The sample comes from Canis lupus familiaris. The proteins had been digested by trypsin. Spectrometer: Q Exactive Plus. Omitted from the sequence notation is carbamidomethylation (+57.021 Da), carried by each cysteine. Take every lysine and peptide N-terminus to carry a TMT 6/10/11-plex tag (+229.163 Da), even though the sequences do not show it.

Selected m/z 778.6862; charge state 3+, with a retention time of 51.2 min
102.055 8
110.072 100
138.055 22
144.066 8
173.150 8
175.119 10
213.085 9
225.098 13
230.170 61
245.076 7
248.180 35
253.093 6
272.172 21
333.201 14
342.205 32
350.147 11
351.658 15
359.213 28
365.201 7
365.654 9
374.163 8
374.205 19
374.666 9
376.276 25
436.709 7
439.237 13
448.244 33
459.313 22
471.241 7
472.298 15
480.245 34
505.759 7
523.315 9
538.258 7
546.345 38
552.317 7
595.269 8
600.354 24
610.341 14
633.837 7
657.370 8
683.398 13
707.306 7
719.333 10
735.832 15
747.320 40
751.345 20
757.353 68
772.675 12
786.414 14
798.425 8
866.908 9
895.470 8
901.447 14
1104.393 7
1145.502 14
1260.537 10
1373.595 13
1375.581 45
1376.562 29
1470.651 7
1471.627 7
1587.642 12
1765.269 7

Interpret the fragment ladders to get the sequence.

The neutral mass of the precursor (m/z 778.6862, 3+) is 2333.037 Da.

From a start of water plus a proton (19.018), the y ions read from the C-terminal end:
y1 376.276: +357.258 = K(+229.16)
y2 523.315: +147.039 = M(+15.99)
y3 610.341: +87.026 = S
The whole peptide (MH+) lies 1723.70 above the last y ion, matching a gap, not read here

Here is the b series, read from the N-terminus and starting from a proton (1.007):
b1 359.213: +358.206 = E with the terminal +229.16
b2 472.298: +113.085 = L/I
b3 600.354: +128.056 = Q
b4 657.370: +57.016 = G
b5 786.414: +129.044 = E
b6 901.447: +115.033 = D
b8 1145.502: +244.055 = tentatively D + E, order unknown
b9 1260.537: +115.035 = D
b10 1375.581: +115.044 = D
b12 1587.642: +212.061 = tentatively D + P, order unknown

b 1587.642 plus y 610.341 differs from the neutral mass plus two protons by 137.07 = H

Sequence with mass gaps: ELQGED[244.055 Da]DD[212.061 Da]HSM[+15.9949]K. I and L are not distinguished.

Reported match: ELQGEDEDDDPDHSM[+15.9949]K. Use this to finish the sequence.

The gap of 244.055 is ED, calculated 244.070.
The gap of 212.061 is PD, calculated 212.080.
Its calculated mass is 2333.037 Da, and the precursor gives 2333.037.

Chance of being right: 99%
Assigned peaks: 376.276 is y1, 523.315 is y2, 610.341 is y3, 374.205 is y4^2+, 480.245 is y6^2+, 595.269 is y8^2+, 359.213 is b1, 472.298 is b2, 600.354 is b3, 657.370 is b4, 786.414 is b5, 901.447 is b6, 1145.502 is b8, 1260.537 is b9, 1375.581 is b10, 1587.642 is b12, 459.313 is y2-CH4SO, 546.345 is y3-CH4SO, 683.398 is y4-CH4SO, 342.205 is y4-CH4SO^2+, 365.201 is y4-H2O^2+, 798.425 is y5-CH4SO, 448.244 is y6-CH4SO^2+, 471.241 is y6-H2O^2+, 757.353 is prec-CH4SO^3+, 772.675 is prec-H2O^3+, 350.147 is int. PDH, 102.055 is Imm-E, 110.072 is Imm-H, 230.170 is cleaved tag